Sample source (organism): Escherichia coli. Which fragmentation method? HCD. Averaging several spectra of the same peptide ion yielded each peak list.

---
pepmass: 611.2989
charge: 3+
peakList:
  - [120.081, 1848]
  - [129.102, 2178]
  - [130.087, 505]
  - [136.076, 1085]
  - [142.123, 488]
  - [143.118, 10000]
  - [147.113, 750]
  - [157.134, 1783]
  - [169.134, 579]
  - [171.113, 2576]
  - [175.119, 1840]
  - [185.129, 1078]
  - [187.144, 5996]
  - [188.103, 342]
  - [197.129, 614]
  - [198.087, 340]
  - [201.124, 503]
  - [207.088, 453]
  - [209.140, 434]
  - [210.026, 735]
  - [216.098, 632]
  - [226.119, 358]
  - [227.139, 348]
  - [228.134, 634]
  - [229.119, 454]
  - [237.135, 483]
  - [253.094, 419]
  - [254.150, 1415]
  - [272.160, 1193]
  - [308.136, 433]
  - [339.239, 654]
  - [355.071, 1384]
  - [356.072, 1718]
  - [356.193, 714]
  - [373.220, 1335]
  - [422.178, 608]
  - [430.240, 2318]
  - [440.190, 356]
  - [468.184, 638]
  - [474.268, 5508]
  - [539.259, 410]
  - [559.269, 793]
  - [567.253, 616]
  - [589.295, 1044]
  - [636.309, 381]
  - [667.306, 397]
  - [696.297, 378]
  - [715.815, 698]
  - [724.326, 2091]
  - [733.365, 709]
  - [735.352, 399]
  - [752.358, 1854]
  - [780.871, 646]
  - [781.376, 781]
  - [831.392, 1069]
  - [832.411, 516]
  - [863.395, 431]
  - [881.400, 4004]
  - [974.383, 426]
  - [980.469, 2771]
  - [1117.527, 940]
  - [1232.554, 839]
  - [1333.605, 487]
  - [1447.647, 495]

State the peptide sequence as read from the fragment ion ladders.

Precursor (3+) at m/z 611.2989: neutral mass 1830.875 Da.

y ions: C-terminus first, starting mass water plus a proton (19.018):
y1 175.119: +156.101 = R
y3 373.220: +198.101 = a gap that could be P + T
y4 474.268: +101.048 = T
y5 589.295: +115.027 = D
y6 752.358: +163.063 = Y
y7 881.400: +129.042 = E
y8 980.469: +99.069 = V
y9 1117.527: +137.058 = H
y10 1232.554: +115.027 = perhaps D
y11 1333.605: +101.051 = T
y12 1447.647: +114.042 = N
Remainder from the last y ion to MH+: 384.24 = residues not identified by this step

Stepping through the b ions from the N-terminus, beginning from a proton (1.007):
b2 171.113: +170.106 = a gap that could be A + V, or G + L/I
b3 272.160: +101.047 = T

Between the cleavages of b 272.160 and y 1447.647, by the precursor mass: 113.08 = L/I

These singly charged ions give only part of the sequence: {170.106}TLNT{115.027}HVEYDT{198.101}R. Read L as L or I.

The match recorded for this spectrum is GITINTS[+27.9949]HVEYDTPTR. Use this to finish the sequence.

Gap 170.106 -> GI (170.106)
Gap 115.027 -> S[+27.9949] (115.027)
Gap 198.101 -> PT (198.100)
Peptide mass: 1830.875 Da (calculated).

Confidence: highly likely
Also possible: GITINT[+27.9949]SHVEYDTPTR, less likely
Peak labels, assuming the first: 143.118: a2, 474.268: y4, 881.400: y7, 980.469: y8, 171.113: b2, 724.326: y12(2+), 752.358: y6, 175.119: y1, 254.150: b3-H2O, 373.220: y3, 272.160: b3, 136.076: imm(Y), 831.392: y14(2+), 589.295: y5, 1117.527: y9, 1232.554: y10, 559.269: y9(2+), 781.376: y13(2+) isotope, 356.193: y3-NH3, 715.815: y12-NH3(2+), 780.871: y13(2+), 468.184: NTS[+27.9949]H internal, 228.134: IN internal, 216.098: NT internal, 201.124: VE-CO internal, 1447.647: y12, 1333.605: y11, 237.135: HV internal, 229.119: VE internal, 209.140: HV-CO internal, 863.395: y7-H2O, 253.094: S[+27.9949]H internal, 667.306: y11(2+), 188.103: NT-CO internal, 198.087: NT-H2O internal